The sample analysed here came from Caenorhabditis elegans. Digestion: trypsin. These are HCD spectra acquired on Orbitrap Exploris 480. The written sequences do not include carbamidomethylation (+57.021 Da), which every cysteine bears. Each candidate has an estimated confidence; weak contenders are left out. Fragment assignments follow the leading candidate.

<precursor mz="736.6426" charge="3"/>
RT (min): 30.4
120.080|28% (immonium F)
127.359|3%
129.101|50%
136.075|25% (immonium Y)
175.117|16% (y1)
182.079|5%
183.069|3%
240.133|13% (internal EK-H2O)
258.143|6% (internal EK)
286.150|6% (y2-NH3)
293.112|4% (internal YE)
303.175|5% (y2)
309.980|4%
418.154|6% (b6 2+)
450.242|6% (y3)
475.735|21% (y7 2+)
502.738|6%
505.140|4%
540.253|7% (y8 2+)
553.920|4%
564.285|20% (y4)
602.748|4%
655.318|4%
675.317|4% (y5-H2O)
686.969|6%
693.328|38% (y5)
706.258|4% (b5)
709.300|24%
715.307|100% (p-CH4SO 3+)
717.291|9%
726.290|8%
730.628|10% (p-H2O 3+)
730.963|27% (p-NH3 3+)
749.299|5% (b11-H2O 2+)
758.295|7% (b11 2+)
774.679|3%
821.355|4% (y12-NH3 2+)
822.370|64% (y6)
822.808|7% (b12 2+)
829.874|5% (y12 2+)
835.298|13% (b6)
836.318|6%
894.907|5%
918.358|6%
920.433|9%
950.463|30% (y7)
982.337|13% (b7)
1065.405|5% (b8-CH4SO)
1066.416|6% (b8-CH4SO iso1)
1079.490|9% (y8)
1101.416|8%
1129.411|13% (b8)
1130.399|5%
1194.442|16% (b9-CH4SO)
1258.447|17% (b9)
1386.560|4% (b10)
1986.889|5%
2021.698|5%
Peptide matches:
1) CN[Ammonia-loss]YEREM[Oxidation]FEKEENFQR (favoured)